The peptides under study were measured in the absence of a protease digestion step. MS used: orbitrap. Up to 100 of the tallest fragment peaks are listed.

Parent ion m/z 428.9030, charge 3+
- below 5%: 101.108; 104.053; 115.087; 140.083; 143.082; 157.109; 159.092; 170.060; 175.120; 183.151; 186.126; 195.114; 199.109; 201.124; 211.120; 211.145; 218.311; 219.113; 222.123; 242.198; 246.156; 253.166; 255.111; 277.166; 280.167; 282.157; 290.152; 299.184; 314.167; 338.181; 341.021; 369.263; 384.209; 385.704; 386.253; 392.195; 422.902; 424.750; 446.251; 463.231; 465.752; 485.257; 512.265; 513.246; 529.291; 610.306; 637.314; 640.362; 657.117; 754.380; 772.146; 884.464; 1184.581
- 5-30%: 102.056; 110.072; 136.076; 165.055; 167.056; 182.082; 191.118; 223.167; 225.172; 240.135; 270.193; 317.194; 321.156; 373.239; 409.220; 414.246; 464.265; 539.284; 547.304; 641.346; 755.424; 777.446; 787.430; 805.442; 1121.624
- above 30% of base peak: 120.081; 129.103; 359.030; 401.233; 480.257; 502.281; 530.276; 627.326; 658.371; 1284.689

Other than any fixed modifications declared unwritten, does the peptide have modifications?
No, none to report.

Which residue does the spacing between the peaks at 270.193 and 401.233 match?
Subtraction gives 131.040, which matches the residue mass of methionine (M) (131.040).

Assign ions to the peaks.
101.108 [imm. K] | 102.056 [imm. E] | 104.053 [imm. M] | 115.087 [int AA-CO] | 120.081 [imm. F] | 136.076 [imm. Y] | 143.082 [int AA] | 182.082 [y1] | 191.118 [int FA-CO] | 219.113 [int FA] | 242.198 [a2] | 253.166 [b2-NH3] | 270.193 [b2] | 290.152 [int FAA] | 299.184 [int AAR] | 314.167 [y5^2] | 321.156 [y2-NH3] | 338.181 [y2] | 373.239 [a3] | 384.209 [b3-NH3] | 392.195 [y3-NH3] | 401.233 [b3] | 409.220 [y3] | 422.902 [prec-H2O^3] | 446.251 [int FAAR] | 463.231 [y4-NH3] | 465.752 [b8-NH3^2] | 480.257 [y4] | 502.281 [a4] | 512.265 [b4-H2O] | 513.246 [b4-NH3] | 530.276 [b4] | 610.306 [y5-NH3] | 627.326 [y5] | 640.362 [b5-H2O] | 641.346 [b5-NH3] | 658.371 [b5] | 755.424 [y6] | 777.446 [a6] | 787.430 [b6-H2O] | 805.442 [b6] | 884.464 [y7] | 1284.689 [prec]

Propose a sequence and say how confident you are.
RLMEKFAARY (0.99)

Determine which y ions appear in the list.
y1, y2, y3, y4, y5, y6 and y7.